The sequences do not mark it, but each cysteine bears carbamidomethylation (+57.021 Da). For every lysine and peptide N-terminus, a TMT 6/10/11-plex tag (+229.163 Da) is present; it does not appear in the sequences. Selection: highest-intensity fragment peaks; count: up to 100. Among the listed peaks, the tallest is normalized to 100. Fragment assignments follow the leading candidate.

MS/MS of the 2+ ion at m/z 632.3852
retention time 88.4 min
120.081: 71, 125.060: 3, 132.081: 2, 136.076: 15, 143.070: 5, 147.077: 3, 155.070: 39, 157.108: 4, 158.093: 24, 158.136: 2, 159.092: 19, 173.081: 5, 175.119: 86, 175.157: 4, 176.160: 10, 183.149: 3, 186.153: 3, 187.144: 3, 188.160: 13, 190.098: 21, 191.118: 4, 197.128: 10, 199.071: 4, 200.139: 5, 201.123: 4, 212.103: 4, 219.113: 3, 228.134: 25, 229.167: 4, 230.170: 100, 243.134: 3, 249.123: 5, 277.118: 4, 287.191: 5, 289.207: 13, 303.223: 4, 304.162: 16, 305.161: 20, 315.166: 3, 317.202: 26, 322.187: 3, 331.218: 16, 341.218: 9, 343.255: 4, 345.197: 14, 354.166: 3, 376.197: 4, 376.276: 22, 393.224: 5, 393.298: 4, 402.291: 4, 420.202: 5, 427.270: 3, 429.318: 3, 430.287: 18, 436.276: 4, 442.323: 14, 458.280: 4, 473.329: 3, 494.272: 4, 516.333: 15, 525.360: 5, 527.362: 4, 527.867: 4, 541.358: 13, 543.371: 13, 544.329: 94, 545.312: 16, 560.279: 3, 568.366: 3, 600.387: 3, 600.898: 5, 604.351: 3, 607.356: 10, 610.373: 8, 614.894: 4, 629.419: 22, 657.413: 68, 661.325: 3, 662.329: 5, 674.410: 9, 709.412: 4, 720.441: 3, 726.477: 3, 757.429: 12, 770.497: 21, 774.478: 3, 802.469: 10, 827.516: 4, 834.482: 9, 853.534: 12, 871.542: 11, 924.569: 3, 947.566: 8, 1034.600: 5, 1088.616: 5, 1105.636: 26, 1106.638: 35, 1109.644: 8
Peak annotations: 230.170 = cleaved tag, 544.329 = b3, 175.119 = y1, 120.081 = imm F, 657.413 = b4, 317.202 = b1, 228.134 = int(LN), 158.093 = y1-NH3, 629.419 = a4, 770.497 = b5, 305.161 = y2-NH3, 430.287 = b2, 516.333 = a3, 289.207 = a1, 853.534 = b6-H2O, 871.542 = b6, 607.356 = y5, 834.482 = y7, 341.218 = int(LNI), 947.566 = y8, 393.224 = y3, 200.139 = int(LN-CO), 402.291 = a2, 191.118 = int(AF-CO), 157.108 = y1-H2O, 376.197 = y3-NH3, 494.272 = y4, 322.187 = y2, 924.569 = b7-H2O, 219.113 = int(AF), 720.441 = y6
Sequence: SLNILTAFR, secure, 99%
PTMs: only the fixed ones
Elemental formula: C55[13C]4H99N14[15N]O15
Mass error: +0.7 ppm
Taxon: Mus musculus

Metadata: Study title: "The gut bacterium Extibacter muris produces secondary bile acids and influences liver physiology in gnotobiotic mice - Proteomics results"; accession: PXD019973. Material from Mus musculus was analysed. The sample: material: liver. Digested with trypsin. Acquired on Q Exactive HF.